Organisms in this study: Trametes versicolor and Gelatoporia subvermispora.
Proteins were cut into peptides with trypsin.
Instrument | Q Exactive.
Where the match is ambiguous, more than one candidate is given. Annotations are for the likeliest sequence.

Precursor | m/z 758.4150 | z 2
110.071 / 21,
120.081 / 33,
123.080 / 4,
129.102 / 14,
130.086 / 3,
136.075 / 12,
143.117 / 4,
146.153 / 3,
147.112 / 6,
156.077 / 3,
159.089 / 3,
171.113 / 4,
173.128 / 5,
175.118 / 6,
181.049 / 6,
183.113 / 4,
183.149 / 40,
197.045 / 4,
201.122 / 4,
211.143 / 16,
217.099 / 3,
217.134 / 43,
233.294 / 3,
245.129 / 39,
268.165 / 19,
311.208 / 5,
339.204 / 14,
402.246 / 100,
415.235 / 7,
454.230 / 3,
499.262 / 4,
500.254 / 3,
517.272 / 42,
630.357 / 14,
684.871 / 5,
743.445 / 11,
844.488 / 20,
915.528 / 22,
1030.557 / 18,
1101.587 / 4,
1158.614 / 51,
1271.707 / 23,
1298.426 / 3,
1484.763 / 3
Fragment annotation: imm. F 120.081 | int LG-CO 143.117 | int LG 171.113 | y1 175.118 | int PL-CO 183.149 | int PL 211.143 | a2 217.134 | b2 245.129 | int PLG 268.165 | int PLGA 339.204 | y4 402.246 | b4 415.235 | int PLGAD 454.230 | y5 517.272 | y6 630.357 | y14 2+ 684.871 | y7 743.445 | y8 844.488 | y9 915.528 | y10 1030.557 | y11 1101.587 | y12 1158.614 | y13 1271.707
Proposed sequence: FPLGADATLIN(+0.98)GLGR (secure)
Elemental formula: C68H110N18O21
Theoretical neutral mass: 1514.8093 Da
Bonds covered: 12 of 14
Precursor neutral mass: 1514.815 Da